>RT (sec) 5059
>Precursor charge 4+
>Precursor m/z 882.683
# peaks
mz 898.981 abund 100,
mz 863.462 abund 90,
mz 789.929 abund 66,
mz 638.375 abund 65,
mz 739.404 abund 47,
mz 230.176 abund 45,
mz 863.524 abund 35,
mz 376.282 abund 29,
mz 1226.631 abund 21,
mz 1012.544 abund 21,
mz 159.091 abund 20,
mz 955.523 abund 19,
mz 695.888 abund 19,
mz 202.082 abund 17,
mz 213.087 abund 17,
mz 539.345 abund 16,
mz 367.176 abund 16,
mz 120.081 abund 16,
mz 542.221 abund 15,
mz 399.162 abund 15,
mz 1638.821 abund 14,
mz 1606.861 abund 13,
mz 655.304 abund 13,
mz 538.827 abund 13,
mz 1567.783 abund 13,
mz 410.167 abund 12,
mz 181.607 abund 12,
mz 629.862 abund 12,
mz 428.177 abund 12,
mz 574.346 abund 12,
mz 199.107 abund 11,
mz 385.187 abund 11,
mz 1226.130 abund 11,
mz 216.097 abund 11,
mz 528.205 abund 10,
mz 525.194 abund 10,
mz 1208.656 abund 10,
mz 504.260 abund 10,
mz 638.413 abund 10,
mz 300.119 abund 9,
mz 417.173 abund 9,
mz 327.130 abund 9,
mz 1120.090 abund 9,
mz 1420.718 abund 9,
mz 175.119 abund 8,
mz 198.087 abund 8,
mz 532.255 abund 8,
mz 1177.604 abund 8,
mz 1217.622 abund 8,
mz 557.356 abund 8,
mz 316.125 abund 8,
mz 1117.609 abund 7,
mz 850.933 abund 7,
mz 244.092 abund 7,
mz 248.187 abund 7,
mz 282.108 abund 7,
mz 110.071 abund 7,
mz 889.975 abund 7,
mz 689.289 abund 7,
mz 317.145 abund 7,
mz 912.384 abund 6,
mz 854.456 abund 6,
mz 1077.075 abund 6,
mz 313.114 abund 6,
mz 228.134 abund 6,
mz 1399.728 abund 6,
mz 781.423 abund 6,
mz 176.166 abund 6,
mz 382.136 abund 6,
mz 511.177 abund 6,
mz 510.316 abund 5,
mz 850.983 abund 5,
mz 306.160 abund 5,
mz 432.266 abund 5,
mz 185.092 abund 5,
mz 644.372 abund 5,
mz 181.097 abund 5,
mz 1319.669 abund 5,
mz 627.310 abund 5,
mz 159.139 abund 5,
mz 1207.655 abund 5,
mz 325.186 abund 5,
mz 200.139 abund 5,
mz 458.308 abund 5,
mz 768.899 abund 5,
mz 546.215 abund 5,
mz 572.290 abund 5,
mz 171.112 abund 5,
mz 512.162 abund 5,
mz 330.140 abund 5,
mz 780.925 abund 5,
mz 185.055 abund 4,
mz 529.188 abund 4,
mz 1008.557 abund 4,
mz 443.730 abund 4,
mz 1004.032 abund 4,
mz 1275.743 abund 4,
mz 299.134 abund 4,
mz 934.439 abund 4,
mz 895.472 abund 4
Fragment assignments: y1 376.282, y2 539.345, y3 638.413, y5 863.524, y5++ 432.266, y6++ 510.316, y7++ 538.827, y8++ 574.346, y9 1275.743, y9++ 638.375, y10++ 695.888, y11++ 739.404, y12++ 789.929, y13++ 863.462, y14++ 898.981, y15++ 955.523, y16++ 1012.544, y18++ 1120.090, y19++ 1177.604, y20++ 1226.130, b2 202.082, b3 316.125, b4 417.173, b5 546.215, y9-NH3++ 629.862, y12-H2O++ 780.925, y12-NH3++ 781.423, y13-H2O++ 854.456, y14-H2O++ 889.975, y16-NH3++ 1004.032, y20-NH3++ 1217.622, b2-NH3 185.055, b4-H2O 399.162, b5-H2O 528.205, b5-NH3 529.188, b8-H2O 912.384, PT-CO internal 171.112, PT-H2O internal 181.097, PD-CO internal 185.092, NT-H2O internal 198.087, PT internal 199.107, NL-CO internal 200.139, PD internal 213.087, NT internal 216.097, NL internal 228.134, DQ internal 244.092, PDS-H2O internal 282.108, PDS internal 300.119, PQV internal 325.186, NNT internal 330.140, PTW-H2O internal 367.176, PTW internal 385.187, PDSQ internal 428.177, PTWF internal 532.255, PDSQN internal 542.221, PDSQNL internal 655.304, immonium F 120.081, immonium W 159.091, y20++ iso1 1226.631
Peptide: SNNTEPTWFPDSQNLAFTSDQAGRPQVYK[TMT6plex]
Reliability: 0.99
Could also be: none found
Modified residues: a TMT 6/10/11-plex tag on K29 | Chemical formula: C153[13C]4H232N41[15N]O51 | Residues whose order the peaks leave open: S1-N2, P6-F9, S12-Q13, P25-Q26

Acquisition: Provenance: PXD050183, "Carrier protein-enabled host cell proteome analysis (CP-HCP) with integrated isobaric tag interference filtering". Derived from Escherichia coli. Sample conditions: strain: DH5-alpha; material: cell lysate digest; medium: LB broth. The sample was digested using trypsin. MS instrument: Orbitrap Fusion | fragmentation: HCD.